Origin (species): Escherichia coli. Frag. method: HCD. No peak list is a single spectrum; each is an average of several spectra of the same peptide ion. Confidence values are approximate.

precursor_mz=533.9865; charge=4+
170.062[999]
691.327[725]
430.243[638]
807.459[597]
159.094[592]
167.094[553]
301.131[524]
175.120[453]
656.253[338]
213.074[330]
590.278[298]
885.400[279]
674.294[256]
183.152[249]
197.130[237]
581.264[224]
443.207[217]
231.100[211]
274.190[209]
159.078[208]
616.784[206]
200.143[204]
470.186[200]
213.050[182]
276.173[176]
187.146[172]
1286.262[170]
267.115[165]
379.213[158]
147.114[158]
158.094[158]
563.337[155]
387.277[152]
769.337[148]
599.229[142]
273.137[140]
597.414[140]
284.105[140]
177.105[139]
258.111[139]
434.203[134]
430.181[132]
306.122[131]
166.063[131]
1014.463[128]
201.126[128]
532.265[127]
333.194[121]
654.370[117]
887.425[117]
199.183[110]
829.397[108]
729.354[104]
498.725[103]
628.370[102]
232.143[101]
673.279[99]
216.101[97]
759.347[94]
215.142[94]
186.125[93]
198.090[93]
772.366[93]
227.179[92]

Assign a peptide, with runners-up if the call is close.
1. WYHEGLDAFEH[+57.0215]TC[+57.0215]PTGR (confidence 99%)

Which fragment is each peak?
y1-NH3+ at 158.094, Imm-W at 159.094, y3++ at 167.094, y1+ at 175.120, y2+ at 232.143, y3+ at 333.194, YHE internal at 430.181, y4+ at 430.243, y7-H2O++ at 434.203, y7++ at 443.207, y8-H2O++ at 498.725, y9++ at 581.264, y5+ at 590.278, y10++ at 616.784, b5+ at 673.279, y11++ at 674.294, y6+ at 691.327, y13++ at 759.347, y7+ at 885.400, y8+ at 1014.463

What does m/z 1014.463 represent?
The peak at m/z 1014.463 belongs to y8+, i.e. the last 8 residues (EHTCPTGR), charge 1+.

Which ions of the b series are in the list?
b5.